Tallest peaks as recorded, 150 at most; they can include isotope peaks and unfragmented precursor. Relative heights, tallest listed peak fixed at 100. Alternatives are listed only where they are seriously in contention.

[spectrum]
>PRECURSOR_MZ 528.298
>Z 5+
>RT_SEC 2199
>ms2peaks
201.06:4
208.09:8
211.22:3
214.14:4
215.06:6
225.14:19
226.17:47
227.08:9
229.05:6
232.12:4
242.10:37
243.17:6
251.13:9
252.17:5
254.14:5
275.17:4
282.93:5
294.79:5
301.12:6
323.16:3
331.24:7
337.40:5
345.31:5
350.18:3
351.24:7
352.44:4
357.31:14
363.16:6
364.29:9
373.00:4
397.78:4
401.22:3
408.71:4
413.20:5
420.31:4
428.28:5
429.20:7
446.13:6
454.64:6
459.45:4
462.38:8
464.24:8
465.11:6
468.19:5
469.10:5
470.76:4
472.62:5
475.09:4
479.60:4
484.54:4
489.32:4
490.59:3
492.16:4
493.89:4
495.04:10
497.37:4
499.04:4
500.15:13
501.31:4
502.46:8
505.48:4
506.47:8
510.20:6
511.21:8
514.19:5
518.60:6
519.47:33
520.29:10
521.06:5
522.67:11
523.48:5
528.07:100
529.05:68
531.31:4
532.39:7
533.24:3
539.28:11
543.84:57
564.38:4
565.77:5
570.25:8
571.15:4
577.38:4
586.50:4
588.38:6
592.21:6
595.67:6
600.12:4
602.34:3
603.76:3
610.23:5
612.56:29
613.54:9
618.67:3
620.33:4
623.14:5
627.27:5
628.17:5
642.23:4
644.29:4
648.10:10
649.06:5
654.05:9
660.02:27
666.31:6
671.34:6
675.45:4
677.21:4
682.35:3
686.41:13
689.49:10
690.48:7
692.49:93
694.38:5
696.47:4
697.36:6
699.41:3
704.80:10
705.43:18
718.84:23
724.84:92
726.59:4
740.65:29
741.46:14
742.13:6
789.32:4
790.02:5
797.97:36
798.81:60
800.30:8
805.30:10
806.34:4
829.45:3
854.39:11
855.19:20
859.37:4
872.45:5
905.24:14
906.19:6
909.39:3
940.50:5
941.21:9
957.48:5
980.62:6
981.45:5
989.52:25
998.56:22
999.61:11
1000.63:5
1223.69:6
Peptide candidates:
- LQPKPPPATIDANAPKPTGEKEPLK [very high]
Formula: C119H197N31O36
Calculated monoisotopic mass: 2636.4538 Da
Share of listed intensity explained: 31%
Cleavages seen: 14 of 24
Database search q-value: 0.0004
Observed mass: 2636.454 Da
Termini: one end was not made by the enzyme
Residues the ladder does not order: L1-Q2, P3-K4, P7-A8, P15-K16, P17-T18, G19-E22, P23-K25
Labelled peaks:
357.31,y3
800.30,y7
998.56,y9
1223.69,y11
612.56,y11^2
648.10,y12^2
704.80,y13^2
740.65,y14^2
797.97,y15^2
854.39,y16^2
570.25,y16^3
905.24,y17^2
989.52,y19^2
660.02,y19^3
692.49,y20^3
724.84,y21^3
242.10,b2
564.38,b5
829.45,b8
522.67,b10^2
999.61,y9 13C

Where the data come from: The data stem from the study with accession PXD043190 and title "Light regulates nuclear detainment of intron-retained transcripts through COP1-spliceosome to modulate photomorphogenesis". Organism(s): Arabidopsis thaliana. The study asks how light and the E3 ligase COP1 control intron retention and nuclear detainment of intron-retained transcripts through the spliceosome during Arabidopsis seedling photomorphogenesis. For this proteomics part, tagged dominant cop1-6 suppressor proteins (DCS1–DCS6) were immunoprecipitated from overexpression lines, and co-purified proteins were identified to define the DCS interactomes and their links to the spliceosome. Sample conditions: genotype: DCS6 overexpression (YFP tag); treatment: immunoprecipitation bait DCS6 (YFP tag). The proteins had been digested by trypsin. Instrument: Orbitrap Fusion (fragmentation by HCD). Low-resolution MS/MS; allow 0.5 m/z on fragment masses.